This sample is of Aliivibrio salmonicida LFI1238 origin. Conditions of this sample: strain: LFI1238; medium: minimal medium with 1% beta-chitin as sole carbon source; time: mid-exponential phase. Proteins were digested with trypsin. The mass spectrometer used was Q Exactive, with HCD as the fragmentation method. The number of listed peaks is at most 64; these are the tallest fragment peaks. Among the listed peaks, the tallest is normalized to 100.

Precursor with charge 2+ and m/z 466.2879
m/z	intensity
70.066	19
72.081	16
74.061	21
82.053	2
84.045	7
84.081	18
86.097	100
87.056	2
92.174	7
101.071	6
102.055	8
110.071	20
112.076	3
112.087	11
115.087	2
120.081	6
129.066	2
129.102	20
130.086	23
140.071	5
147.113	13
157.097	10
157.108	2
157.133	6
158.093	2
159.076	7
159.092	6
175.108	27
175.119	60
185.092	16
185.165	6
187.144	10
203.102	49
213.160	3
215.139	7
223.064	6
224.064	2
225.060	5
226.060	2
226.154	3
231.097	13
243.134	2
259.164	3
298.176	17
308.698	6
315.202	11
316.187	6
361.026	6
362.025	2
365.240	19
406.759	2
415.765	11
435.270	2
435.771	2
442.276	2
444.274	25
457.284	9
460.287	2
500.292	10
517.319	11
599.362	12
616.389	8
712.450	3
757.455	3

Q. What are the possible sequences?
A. TTIVSVRR
Match probability: 0.99
Competing matches: none found

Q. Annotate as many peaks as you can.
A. imm. V (72.081) | a1 (74.061) | imm. L/I (86.097) | imm. R-17 (112.087) | y1-18 (157.108) | y1-17 (158.093) | a2 (175.108) | y1 (175.119) | b2-18 (185.092) | int. IV-28 (185.165) | int. TI-28 (187.144) | b2 (203.102) | int. IV (213.160) | int. TI (215.139) | y4^2+ (259.164) | b3-18 (298.176) | y5^2+ (308.698) | b3 (316.187) | y6^2+ (365.240) | y7-18^2+ (406.759) | y7^2+ (415.765) | int. VSVR (442.276) | parent-18^2+ (457.284) | y4-17 (500.292) | y4 (517.319) | y5-17 (599.362) | y5 (616.389) | y6-17 (712.450) | b7 (757.455)